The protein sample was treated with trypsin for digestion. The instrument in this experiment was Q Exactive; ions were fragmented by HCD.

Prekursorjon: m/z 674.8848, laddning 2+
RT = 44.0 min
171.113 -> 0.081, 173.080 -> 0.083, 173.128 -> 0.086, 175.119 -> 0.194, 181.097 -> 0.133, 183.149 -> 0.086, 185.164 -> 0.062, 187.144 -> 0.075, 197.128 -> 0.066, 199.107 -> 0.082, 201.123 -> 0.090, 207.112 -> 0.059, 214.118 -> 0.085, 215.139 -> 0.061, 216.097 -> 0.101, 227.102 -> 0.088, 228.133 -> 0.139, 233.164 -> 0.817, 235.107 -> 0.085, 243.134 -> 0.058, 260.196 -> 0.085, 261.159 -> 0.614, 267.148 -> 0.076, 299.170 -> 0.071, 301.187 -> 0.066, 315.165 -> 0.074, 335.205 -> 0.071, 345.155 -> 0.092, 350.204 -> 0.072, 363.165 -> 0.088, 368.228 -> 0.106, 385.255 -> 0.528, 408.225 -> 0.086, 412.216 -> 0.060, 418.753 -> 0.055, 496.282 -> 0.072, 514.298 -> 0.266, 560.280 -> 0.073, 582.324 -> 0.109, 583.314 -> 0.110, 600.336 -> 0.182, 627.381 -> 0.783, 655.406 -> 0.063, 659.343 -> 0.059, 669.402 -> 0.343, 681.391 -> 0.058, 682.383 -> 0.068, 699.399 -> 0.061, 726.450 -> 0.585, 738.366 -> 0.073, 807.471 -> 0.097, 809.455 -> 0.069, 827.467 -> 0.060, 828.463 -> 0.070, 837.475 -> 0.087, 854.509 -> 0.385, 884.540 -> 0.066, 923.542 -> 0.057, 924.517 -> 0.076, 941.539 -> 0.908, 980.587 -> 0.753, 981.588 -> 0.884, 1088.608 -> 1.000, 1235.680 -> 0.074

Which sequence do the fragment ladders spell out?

The precursor has m/z 674.8848 and charge 2+, which gives a neutral mass of 1347.755 Da.

Here is the y series, read from the C-terminus and starting from water plus a proton (19.018):
y1 175.119: +156.101 = R
y3 385.255: +210.136 = maybe L/I + P; order not shown
y4 514.298: +129.043 = E
y5 627.381: +113.083 = L/I
y6 726.450: +99.069 = V
y7 854.509: +128.059 = Q
y8 941.539: +87.030 = S
y9 1088.608: +147.069 = F
y10 1235.680: +147.072 = F
Delta (MH+ - last y): 113.08 = L/I

Reading from the N-terminal end, the b series starts at a proton (1.007):
b2 261.159: +260.152 = maybe F + L/I; order not shown
b3 408.225: +147.066 = F

Result: LFFSQVLE<gap 210.136>R, incomplete where a mass is shown. L stands for leucine or isoleucine, which have the same mass.

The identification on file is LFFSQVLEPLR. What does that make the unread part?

The gap of 210.136 is PL, calculated 210.137.
The peptide's calculated mass is 1347.755 Da.

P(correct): 99%
Assignments: 175.119 -> y1 | 199.107 -> int. EP-CO | 207.112 -> int. FS-CO | 215.139 -> int. LE-CO | 216.097 -> int. SQ | 227.102 -> int. EP | 228.133 -> int. QV | 233.164 -> a2 | 235.107 -> int. FS | 243.134 -> int. LE | 261.159 -> b2 | 315.165 -> int. SQV | 345.155 -> int. FSQ-H2O | 363.165 -> int. FSQ | 368.228 -> y3-NH3 | 385.255 -> y3 | 408.225 -> b3 | 418.753 -> y7-H2O++ | 496.282 -> y4-H2O | 514.298 -> y4 | 627.381 -> y5 | 726.450 -> y6 | 837.475 -> y7-NH3 | 854.509 -> y7 | 924.517 -> y8-NH3 | 941.539 -> y8 | 1088.608 -> y9 | 1235.680 -> y10
Further peaks fit a co-eluting peptide: QTTVVAVQLVPTLPAINVR [z=3] - 600.336 -> b6 | 669.402 -> y6 | 699.399 -> b7 | 980.587 -> y9